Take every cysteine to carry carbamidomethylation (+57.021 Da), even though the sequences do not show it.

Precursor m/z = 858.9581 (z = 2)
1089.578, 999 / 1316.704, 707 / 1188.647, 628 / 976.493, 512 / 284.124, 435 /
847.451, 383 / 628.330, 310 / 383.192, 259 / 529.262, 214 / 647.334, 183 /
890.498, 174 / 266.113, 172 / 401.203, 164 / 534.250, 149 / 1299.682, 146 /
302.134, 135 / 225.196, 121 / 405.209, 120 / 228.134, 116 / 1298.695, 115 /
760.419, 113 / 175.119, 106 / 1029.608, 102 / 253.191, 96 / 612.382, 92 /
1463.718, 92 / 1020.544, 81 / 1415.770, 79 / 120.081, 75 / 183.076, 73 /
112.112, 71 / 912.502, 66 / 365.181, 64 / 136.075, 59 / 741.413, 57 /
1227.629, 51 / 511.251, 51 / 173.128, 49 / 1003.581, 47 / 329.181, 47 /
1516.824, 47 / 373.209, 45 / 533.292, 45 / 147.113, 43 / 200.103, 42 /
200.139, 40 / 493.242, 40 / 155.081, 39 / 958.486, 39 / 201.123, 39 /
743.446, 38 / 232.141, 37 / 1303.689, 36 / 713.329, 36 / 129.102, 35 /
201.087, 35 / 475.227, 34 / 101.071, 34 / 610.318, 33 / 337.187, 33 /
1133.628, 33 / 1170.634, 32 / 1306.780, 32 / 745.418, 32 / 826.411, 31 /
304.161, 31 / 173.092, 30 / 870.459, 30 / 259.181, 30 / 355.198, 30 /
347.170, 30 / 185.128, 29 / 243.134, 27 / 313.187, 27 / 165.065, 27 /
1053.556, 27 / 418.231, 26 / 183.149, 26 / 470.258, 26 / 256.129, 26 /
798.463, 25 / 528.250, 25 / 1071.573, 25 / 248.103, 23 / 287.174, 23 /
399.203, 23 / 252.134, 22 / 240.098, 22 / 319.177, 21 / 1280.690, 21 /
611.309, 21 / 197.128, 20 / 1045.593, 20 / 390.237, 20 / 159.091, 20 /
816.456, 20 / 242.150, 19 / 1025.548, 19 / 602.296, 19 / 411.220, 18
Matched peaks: 175.119 y(1) +R; 304.161 y(2) +E; 405.209 y(3) +T; 534.250 y(4) +E; 647.334 y(5) +L; 760.419 y(6) +L; 847.451 y(7) +S; 976.493 y(8) +E; 1089.578 y(9) +L; 1188.647 y(10) +V; 1316.704 y(11) +Q; 1415.770 y(12) +V; 1516.824 y(13) +T; 201.087 b(2) +[Acetyl]-AS; 302.134 b(3) +T; 401.203 b(4) +V; 529.262 b(5) +Q; 628.330 b(6) +V; 741.413 b(7) +L; 870.459 b(8) +E; 958.486 y(8)-H2O; 1071.573 y(9)-H2O; 1170.634 y(10)-H2O; 1298.695 y(11)-H2O; 1299.682 y(11)-NH3; 183.076 b(2)-H2O; 284.124 b(3)-H2O; 383.192 b(4)-H2O; 511.251 b(5)-H2O; 610.318 b(6)-H2O; 173.092 a(2); 373.209 a(4); 173.128 internal TV-CO; 200.139 internal VQ-CO; 201.123 internal TV; 228.134 internal VQ; 243.134 internal LE; 329.181 internal TVQ; 470.258 internal QVLE; 101.071 immonium Q
ID: [Acetyl]-ASTVQVLESLLETER
Assignment confidence: likely
Measured neutral mass: 1715.902 Da

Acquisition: The specimen is from Nicotiana benthamiana. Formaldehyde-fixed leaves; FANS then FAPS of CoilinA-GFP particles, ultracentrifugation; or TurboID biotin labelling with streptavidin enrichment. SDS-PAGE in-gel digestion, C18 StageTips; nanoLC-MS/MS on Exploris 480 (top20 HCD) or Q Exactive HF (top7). Digestion was done with trypsin. Processing: isotope clusters collapsed and converted to charge 1; other peaks left as measured.